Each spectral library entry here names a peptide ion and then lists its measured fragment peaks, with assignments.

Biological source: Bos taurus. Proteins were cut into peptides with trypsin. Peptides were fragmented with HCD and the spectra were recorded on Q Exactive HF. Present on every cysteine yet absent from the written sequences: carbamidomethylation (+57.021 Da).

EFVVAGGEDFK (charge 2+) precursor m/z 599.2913
(110.071) 31
(120.081) 22 [immonium F]
(129.102) 32 [y1-H2O]
(143.118) 30
(147.113) 28 [y1]
(169.097) 21
(171.113) 26
(171.148) 19
(175.119) 40
(187.108) 37
(199.180) 21
(200.138) 26
(201.123) 19
(213.086) 16
(215.103) 66
(231.113) 17
(246.181) 18
(249.123) 64 [a2]
(277.118) 50 [b2]
(294.181) 32 [y2]
(330.127) 17
(331.196) 18
(358.176) 18 [b3-H2O]
(379.722) 34
(427.180) 47
(429.195) 26
(526.249) 16
(590.353) 20
(614.367) 31
(652.291) 44 [y6]
(672.355) 100
(723.328) 66 [y7]
(741.365) 21
(757.435) 20
(758.439) 33
(771.426) 23
(822.398) 42 [y8]
(886.447) 30
(921.457) 21 [y9]
(949.478) 18
Match probability: 99%